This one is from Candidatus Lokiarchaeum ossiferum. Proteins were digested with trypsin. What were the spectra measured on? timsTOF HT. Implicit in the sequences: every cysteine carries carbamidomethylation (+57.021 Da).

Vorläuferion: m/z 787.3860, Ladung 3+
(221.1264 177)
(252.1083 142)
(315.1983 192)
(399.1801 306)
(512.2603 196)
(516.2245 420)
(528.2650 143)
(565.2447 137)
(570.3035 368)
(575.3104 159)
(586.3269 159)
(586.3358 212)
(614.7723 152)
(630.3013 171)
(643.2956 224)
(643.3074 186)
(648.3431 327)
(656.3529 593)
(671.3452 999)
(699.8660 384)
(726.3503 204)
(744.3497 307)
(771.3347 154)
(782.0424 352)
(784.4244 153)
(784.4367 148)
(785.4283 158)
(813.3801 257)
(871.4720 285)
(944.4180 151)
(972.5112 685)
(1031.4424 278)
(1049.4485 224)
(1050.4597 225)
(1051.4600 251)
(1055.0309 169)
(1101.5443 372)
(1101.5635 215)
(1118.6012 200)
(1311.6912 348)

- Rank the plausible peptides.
  NHFLMTSMSPLETSLTSAHQK 0.99

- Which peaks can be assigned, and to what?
  b(2) = 252.1083 | b(3) = 399.1801 | b(4) = 512.2603 | b(9)-H2O 2+ = 516.2245 | internal PLETS = 528.2650 | b(10)-NH3 2+ = 565.2447 | y(5) = 570.3035 | b(11) 2+ = 630.3013 | b(5) = 643.3074 | y(12) 2+ = 656.3529 | y(6) = 671.3452 | y(13) 2+ = 699.8660 | b(6)-H2O = 726.3503 | b(6) = 744.3497 | y(7) = 784.4367 | b(7)-H2O = 813.3801 | y(8) = 871.4720 | b(8)-H2O = 944.4180 | y(9) = 972.5112 | b(9)-H2O = 1031.4424 | b(9) = 1049.4485 | b(9) iso1 = 1050.4597 | b(9) iso2 = 1051.4600 | y(19) 2+ = 1055.0309 | y(10) = 1101.5443 | y(12) = 1311.6912

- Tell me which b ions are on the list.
  b2, b3, b4, b5, b6, b9 and b11.

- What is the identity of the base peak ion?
  The ion at m/z 671.3452 is y(6), corresponding to the last 6 residues (TSAHQK), charge 1+.

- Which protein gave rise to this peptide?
  Tubulin-like protein CetZ (NEF87_004370, A0ABY6HX27), residues 261 to 281.

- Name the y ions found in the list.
  y5, y6, y7, y8, y9, y10, y12, y13 and y19.